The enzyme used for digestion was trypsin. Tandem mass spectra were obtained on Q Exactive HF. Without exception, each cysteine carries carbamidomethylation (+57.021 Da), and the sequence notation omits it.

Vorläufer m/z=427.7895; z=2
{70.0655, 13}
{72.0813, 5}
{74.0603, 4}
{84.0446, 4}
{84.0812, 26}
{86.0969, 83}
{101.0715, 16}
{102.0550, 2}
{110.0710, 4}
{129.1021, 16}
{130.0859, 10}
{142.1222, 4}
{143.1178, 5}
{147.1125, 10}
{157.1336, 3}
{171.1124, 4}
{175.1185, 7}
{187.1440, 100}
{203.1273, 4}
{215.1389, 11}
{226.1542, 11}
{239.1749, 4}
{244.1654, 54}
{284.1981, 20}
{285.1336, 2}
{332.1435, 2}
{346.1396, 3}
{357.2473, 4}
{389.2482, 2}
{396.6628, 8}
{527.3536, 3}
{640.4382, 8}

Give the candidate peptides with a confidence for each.
1. TIIGLLPK	99%

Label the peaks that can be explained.
70.0655 is immonium P; 74.0603 is a1; 84.0812 is immonium K-NH3; 86.0969 is immonium L/I; 129.1021 is y1-H2O; 130.0859 is y1-NH3; 143.1178 is internal-IG-CO; 147.1125 is y1; 171.1124 is internal-IG; 187.1440 is a2; 215.1389 is b2; 226.1542 is y2-H2O; 244.1654 is y2; 284.1981 is internal-IIG; 357.2473 is y3; 527.3536 is y5; 640.4382 is y6